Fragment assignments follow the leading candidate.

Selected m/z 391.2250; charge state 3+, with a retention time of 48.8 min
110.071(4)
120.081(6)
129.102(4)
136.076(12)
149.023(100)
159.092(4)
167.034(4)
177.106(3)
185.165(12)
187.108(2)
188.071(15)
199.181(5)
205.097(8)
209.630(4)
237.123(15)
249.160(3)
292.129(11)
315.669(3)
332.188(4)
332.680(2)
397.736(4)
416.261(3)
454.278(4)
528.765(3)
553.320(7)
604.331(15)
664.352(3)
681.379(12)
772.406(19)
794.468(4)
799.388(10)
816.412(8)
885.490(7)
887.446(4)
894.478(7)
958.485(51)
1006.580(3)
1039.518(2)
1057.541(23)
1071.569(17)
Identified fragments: y3 at 416.261; y4 at 553.320; y5 at 681.379; y6 at 794.468; y6 2+ at 397.736; y7 2+ at 454.278; y5-NH3 at 664.352; y5-NH3 2+ at 332.680; a2 at 237.123; imm(H) at 110.071; imm(Y) at 136.076
Top candidate: TYLIQHQRI
P(correct): 99%
Mods: none | Formula: C53H86N16O14 | Explained intensity: 16% | Bonds covered: 5 of 8 | Species: Homo sapiens | Order not fixed by the main ion series: T1-Y2, Q7-I9

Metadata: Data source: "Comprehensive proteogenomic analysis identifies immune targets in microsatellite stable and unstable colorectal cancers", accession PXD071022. The specimen is from Homo sapiens. Experimental condition: material: primary tumor tissue (colon); clinical group: colorectal adenocarcinoma; extract: HLA class I peptides (W6/32 immunoprecipitation). Which protease was used? None; the peptides were measured undigested. Instrument | Orbitrap Ascend.